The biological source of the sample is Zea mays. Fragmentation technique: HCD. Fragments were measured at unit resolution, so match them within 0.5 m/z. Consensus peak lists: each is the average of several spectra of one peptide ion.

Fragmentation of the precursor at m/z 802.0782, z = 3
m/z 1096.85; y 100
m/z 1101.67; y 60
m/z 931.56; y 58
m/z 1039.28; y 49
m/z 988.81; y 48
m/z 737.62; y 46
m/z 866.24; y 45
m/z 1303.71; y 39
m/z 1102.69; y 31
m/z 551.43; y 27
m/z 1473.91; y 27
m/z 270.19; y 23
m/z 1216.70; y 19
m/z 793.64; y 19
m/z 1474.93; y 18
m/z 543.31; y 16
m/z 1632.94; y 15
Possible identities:
1. VLDTASSVSAGLSDGLPREDISSK (confidence 90%)
Modifications: none
Molecular formula: C100H170N28O40
Intensity explained: 81%
Stretches of unproven order: V1-L2, A5-S7, V8-S13, D14-K24
Matched peaks:
m/z 1096.85; y 100; ann y22²⁺
m/z 1101.67; y 60; ann y10 or b12
m/z 931.56; y 58; ann y8 or b10
m/z 1039.28; y 49; ann y21²⁺
m/z 988.81; y 48; ann y20²⁺
m/z 737.62; y 46; ann y14²⁺ or b16²⁺
m/z 866.24; y 45; ann y17²⁺
m/z 1303.71; y 39; ann y12 or b14
m/z 1102.69; y 31; ann ?
m/z 551.43; y 27; ann b12²⁺ or y10²⁺
m/z 1473.91; y 27; ann y14 or b16
m/z 270.19; y 23; ann ?
m/z 1216.70; y 19; ann y11
m/z 793.64; y 19; ann ?
m/z 1474.93; y 18; ann ?
m/z 543.31; y 16; ann ?
m/z 1632.94; y 15; ann ?